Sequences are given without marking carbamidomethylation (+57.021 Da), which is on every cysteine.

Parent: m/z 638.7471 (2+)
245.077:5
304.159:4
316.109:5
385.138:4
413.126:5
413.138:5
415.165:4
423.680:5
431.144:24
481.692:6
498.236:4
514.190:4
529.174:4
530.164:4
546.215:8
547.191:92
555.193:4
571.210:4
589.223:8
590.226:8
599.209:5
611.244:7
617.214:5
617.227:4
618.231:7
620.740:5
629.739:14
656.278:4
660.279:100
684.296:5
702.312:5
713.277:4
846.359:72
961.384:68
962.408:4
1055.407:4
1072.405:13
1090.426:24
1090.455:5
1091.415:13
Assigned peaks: 245.077 internal-ED, 304.159 y2, 316.109 b3, 413.126 b4-H2O, 415.165 y5-NH3^2, 423.680 y5^2, 431.144 b4, 529.174 y3-H2O, 530.164 y3-NH3, 547.191 y3, 589.223 a5, 599.209 b5-H2O, 617.214 b5, 629.739 precursor-H2O^2, 660.279 y4, 846.359 y5, 961.384 y6, 1072.405 y7-H2O, 1090.426 y7
Candidates:
1. GEEDWLY(+79.97)ER: 99%
Mods: phosphorylation on Y7 | Error: -1.0 ppm | Explained intensity: 80% | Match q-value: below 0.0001 | Source protein: Pyridoxine-5'-phosphate oxidase (PNPO, Q9NVS9) | Location: 250-258 | Observed mass: 1275.480 Da | Residues whose order the peaks leave open: G1-E2, E8-R9

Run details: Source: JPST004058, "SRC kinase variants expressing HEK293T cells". The origin of the sample is Homo sapiens. Conditions of this sample: strain: HEK293T; material: cell lysate; extract: TiO2 phosphopeptide enrichment. Proteins were subjected to digestion with trypsin.